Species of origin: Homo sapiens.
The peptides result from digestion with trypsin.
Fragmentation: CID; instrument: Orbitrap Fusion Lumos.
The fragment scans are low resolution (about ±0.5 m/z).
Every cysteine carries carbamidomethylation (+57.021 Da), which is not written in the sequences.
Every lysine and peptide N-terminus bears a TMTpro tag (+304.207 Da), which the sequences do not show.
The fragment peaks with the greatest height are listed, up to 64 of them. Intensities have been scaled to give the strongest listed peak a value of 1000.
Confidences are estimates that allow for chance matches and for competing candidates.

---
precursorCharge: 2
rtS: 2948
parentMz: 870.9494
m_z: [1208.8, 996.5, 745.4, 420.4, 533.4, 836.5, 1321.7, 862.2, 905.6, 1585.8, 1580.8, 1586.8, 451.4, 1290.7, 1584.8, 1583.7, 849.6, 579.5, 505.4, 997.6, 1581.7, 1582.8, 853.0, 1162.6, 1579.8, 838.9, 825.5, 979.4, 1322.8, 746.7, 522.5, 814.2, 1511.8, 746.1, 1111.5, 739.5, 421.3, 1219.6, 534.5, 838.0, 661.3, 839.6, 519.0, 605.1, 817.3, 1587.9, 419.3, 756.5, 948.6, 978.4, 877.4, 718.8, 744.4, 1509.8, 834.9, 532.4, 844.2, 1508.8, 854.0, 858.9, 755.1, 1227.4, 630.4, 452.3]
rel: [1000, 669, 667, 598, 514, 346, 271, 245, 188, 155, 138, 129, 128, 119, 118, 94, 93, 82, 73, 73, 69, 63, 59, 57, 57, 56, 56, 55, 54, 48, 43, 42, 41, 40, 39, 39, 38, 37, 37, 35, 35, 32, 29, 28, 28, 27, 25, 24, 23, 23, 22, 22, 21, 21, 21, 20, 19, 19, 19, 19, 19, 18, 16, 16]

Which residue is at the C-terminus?
It is lysine (K).

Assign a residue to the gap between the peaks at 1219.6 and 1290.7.
Measured gap 71.1 versus residue mass 71.0: a match to alanine (A).

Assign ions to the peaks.
y1 +K = 451.4, y2 +A = 522.5, y3 +G = 579.5, y4 +C = 739.5, y5 +P = 836.5, y6 +C = 996.5, y7 +D = 1111.5, y8 +P = 1208.8, y9 +I = 1321.7, y9^2+ = 661.3, b1 +D = 420.4, b2 +I = 533.4, b3 +P = 630.4, b4 +D = 745.4, b5 +C = 905.6, b7 +PC = 1162.6, b8 +G = 1219.6, b9 +A = 1290.7, p-18^2+ = 862.2, b1 13C = 421.3, y1 13C = 452.3, b2 13C = 534.5, y6 13C = 997.6, y9 13C = 1322.8

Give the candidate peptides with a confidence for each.
DIPDCPCGAK
Confidence: 99%

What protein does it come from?
Programmed cell death protein 2 (PDCD2, Q16342), residues 277 to 286.

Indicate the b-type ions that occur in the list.
b1, b2, b3, b4, b5, b7, b8 and b9.

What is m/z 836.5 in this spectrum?
Assignment for m/z 836.5: y5, i.e. the last 5 residues (PCGAK), charge 1+.